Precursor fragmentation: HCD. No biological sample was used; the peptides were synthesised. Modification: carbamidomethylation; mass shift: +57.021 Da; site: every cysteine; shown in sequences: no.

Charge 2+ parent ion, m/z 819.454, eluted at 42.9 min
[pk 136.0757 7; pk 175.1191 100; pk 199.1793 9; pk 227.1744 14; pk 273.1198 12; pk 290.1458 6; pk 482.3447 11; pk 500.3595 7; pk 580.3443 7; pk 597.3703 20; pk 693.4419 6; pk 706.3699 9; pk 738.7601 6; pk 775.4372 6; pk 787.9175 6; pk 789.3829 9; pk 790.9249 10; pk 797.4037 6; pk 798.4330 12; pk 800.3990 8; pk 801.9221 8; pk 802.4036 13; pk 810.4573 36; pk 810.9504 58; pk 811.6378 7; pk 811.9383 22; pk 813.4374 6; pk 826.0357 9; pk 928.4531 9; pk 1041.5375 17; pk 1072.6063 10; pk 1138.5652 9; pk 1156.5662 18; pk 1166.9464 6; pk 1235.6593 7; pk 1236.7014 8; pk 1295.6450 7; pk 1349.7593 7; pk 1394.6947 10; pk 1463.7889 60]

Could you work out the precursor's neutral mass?
It is 1636.893 Da, since (m/z − 1.00728) × 2 gives that value.

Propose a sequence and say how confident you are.
LLVRDIQSFYIDR
Confidence: almost certain

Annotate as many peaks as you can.
175.1191 -> y1 | 290.1458 -> y2 | 800.3990 -> y6 | 928.4531 -> y7 | 1041.5375 -> y8 | 1156.5662 -> y9 | 706.3699 -> y11(2+) | 227.1744 -> b2 | 482.3447 -> b4 | 597.3703 -> b5 | 1072.6063 -> b9 | 1463.7889 -> b12 | 273.1198 -> y2-NH3 | 1295.6450 -> y10-NH3 | 1394.6947 -> y11-NH3 | 580.3443 -> b5-NH3 | 199.1793 -> a2 | 136.0757 -> imm Y

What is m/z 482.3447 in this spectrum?
The signal at m/z 482.3447 is annotated b4: the first 4 residues (LLVR), charge 1+.

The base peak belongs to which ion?
It is y1 at m/z 175.1191: the last residue (R), charge 1+.

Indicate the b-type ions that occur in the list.
b2, b4, b5, b9 and b12.